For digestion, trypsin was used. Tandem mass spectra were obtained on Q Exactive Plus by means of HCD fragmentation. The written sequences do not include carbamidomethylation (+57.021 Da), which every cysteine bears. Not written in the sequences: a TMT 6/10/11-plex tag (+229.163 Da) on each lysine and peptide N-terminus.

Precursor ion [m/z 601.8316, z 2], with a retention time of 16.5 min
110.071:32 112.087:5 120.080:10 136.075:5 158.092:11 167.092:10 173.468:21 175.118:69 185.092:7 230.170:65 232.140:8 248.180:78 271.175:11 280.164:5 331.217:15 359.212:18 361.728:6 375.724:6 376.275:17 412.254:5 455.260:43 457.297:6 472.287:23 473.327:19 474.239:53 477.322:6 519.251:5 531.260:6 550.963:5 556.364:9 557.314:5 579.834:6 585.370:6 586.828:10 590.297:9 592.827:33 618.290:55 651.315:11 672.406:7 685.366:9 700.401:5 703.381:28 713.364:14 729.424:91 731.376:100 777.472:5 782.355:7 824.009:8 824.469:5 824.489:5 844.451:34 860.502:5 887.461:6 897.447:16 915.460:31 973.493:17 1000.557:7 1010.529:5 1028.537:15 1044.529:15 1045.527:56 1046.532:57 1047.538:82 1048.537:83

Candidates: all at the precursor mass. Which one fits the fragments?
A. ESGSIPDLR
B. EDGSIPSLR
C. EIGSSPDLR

B, EDGSIPSLR.

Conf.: 0.99
Peaks accounted for: 112.087 (imm(R-17)) | 158.092 (y1-17) | 175.118 (y1) | 185.092 (PS internal) | 230.170 (whole tag) | 271.175 (y2-17) | 331.217 (a1) | 359.212 (b1) | 455.260 (y4-17) | 472.287 (y4) | 474.239 (b2) | 531.260 (b3) | 585.370 (y5) | 590.297 (a4) | 592.827 (prec-18^2+) | 618.290 (b4) | 672.406 (y6) | 703.381 (a5) | 713.364 (b5-18) | 729.424 (y7) | 731.376 (b5) | 844.451 (y8) | 887.461 (a7) | 897.447 (b7-18) | 915.460 (b7) | 1010.529 (b8-18) | 1028.537 (b8)